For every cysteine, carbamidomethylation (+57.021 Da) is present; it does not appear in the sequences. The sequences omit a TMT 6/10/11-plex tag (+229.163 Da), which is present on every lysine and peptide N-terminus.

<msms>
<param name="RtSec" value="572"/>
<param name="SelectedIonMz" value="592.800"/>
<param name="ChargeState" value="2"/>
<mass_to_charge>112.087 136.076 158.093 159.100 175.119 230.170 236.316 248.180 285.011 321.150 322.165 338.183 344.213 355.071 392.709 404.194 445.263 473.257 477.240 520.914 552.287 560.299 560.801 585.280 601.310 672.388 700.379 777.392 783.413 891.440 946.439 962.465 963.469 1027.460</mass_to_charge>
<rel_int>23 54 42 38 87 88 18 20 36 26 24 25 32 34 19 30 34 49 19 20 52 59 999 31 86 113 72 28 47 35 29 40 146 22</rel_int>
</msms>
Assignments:
m/z 175.119: y1
m/z 338.183: y2
m/z 344.213: b1
m/z 473.257: b2
m/z 601.310: b3
m/z 700.379: b4
m/z 158.093: y1-NH3
m/z 321.150: y2-NH3
m/z 777.392: y6-CH4SO
m/z 445.263: a2
m/z 672.388: a4
m/z 560.801: parent-CH4SO++
m/z 112.087: imm(R-NH3)
m/z 136.076: imm(Y)
m/z 230.170: tag ion
Call: NEQVM[+15.9949]YR, almost certain
Bonds covered: 6 of 6
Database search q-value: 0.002
Protein match: Phosphatidylinositol-3,4,5-trisphosphate dependent Rac exchange factor 1 (PREX1, A0A8V0ZX63)
Protein's organism: Gallus gallus
Stretches of unproven order: none

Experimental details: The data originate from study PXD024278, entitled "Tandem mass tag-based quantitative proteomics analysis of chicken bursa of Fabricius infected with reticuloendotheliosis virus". Sample: Gallus gallus. Conditions of this sample: strain: specific-pathogen-free chicken; material: bursa of Fabricius; fraction: 5. enzyme=trypsin. Instrument used: Q Exactive Plus. Fragmentation used: HCD.